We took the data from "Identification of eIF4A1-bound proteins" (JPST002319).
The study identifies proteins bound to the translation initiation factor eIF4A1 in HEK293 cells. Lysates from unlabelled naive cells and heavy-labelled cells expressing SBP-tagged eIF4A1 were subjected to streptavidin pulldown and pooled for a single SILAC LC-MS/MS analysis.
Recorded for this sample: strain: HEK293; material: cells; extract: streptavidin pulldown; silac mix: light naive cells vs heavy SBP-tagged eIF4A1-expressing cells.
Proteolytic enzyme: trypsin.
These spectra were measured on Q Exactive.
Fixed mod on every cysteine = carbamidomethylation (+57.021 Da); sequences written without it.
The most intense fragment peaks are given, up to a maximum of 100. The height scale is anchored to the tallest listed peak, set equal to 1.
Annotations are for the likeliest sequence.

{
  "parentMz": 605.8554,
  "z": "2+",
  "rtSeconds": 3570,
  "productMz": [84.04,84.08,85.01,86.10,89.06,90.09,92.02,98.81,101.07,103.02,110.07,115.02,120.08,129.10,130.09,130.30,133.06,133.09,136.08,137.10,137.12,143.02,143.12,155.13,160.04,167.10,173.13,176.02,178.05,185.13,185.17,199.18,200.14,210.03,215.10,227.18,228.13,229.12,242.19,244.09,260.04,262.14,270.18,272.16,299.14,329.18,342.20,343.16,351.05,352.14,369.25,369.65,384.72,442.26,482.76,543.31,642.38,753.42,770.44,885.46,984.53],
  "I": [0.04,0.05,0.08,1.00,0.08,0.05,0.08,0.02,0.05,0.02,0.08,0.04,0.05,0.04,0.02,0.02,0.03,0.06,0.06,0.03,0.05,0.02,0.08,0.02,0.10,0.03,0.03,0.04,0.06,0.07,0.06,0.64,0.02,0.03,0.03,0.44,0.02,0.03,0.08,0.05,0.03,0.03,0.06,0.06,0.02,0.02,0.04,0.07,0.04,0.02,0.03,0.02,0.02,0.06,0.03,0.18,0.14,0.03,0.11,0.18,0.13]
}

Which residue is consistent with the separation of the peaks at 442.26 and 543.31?
Subtraction gives 101.05, which matches the residue mass of threonine (T) (101.05).

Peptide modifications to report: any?
Yes, it is modified: a heavy SILAC label on R11.

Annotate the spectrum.
imm. Q-NH3 at 84.04 | imm. L/I at 86.10 | imm. Q at 101.07 | y1 at 185.13 | a2 at 199.18 | int. QV-CO at 200.14 | int. VD at 215.10 | b2 at 227.18 | int. QV at 228.13 | int. DQ at 244.09 | y2 at 272.16 | int. QVT at 329.18 | int. VDQ at 343.16 | y4 at 442.26 | y5 at 543.31 | y6 at 642.38 | y7-NH3 at 753.42 | y7 at 770.44 | y8 at 885.46 | y9 at 984.53

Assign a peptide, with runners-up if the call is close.
ILVDQVTGISR(+10)
Estimated probability: 99%